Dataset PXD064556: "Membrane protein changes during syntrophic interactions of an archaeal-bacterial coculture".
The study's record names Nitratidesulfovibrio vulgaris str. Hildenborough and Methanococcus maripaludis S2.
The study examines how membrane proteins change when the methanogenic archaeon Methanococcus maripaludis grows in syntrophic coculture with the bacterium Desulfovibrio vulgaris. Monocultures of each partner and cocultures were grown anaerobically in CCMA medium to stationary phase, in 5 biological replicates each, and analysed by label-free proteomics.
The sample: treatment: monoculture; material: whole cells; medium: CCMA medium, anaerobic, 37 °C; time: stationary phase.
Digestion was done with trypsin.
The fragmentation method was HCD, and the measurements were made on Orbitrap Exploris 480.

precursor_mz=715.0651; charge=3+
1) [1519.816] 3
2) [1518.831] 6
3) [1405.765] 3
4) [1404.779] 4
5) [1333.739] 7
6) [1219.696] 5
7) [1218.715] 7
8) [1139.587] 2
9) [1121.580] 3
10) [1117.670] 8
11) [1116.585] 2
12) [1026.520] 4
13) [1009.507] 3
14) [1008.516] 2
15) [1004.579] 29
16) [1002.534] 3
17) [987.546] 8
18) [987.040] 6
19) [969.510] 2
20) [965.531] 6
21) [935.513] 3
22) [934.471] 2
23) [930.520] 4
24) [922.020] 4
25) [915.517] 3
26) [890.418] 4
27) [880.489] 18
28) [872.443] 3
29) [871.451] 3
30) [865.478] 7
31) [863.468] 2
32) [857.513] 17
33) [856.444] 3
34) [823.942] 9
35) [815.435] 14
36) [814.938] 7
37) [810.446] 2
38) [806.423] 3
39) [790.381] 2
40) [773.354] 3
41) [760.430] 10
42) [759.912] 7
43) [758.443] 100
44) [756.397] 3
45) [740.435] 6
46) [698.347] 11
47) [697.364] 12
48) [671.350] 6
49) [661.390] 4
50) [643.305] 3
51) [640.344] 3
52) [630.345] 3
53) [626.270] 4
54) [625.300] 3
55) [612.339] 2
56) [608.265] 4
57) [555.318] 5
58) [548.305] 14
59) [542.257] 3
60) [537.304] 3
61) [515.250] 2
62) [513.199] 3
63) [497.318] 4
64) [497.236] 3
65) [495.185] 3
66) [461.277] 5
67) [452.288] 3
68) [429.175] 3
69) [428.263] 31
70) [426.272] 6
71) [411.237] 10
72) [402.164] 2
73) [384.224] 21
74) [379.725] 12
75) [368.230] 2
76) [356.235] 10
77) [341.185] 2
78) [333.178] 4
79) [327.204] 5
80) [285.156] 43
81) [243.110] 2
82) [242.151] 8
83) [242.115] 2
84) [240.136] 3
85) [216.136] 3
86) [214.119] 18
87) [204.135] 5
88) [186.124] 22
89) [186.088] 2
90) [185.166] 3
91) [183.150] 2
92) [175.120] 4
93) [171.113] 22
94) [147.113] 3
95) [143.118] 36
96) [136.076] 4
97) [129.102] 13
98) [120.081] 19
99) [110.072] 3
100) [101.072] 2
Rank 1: AVNVIQNADTIFVPISKEGK
Match probability: 99%
Elemental formula: C96H159N25O30
Explained intensity: 70%
Bonds covered: 18 of 19
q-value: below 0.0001
Organism: Methanococcus maripaludis
Measured neutral mass: 2142.173 Da
Stretches of unproven order: A1-V2
Ions assigned: 147.11 = y1, 204.14 = y2, 333.18 = y3, 461.28 = y4, 548.31 = y5, 661.39 = y6, 758.44 = y7, 379.73 = y7(2+), 857.51 = y8, 1004.58 = y9, 1117.67 = y10, 1218.72 = y11, 1333.74 = y12, 1404.78 = y13, 1518.83 = y14, 759.91 = y14(2+), 823.94 = y15(2+), 880.49 = y16(2+), 987.04 = y18(2+), 171.11 = b2, 285.16 = b3, 384.22 = b4, 810.45 = b8, 1026.52 = b10, 129.10 = y1-18, 186.12 = y2-18, 740.44 = y7-18, 987.55 = y9-17, 814.94 = y15-18(2+), 815.44 = y15-17(2+), 1008.52 = b10-18, 1009.51 = b10-17, 143.12 = a2, 186.09 = int(NA), 214.12 = int(VN), 216.14 = int(SK), 242.15 = int(IQ), 243.11 = int(QN), 327.20 = int(NVI), 402.16 = int(NADT), 426.27 = int(VNVI), 429.18 = int(QNAD), 555.32 = int(PISKE), 612.34 = int(PISKEG), 101.07 = immonium Q, 120.08 = immonium F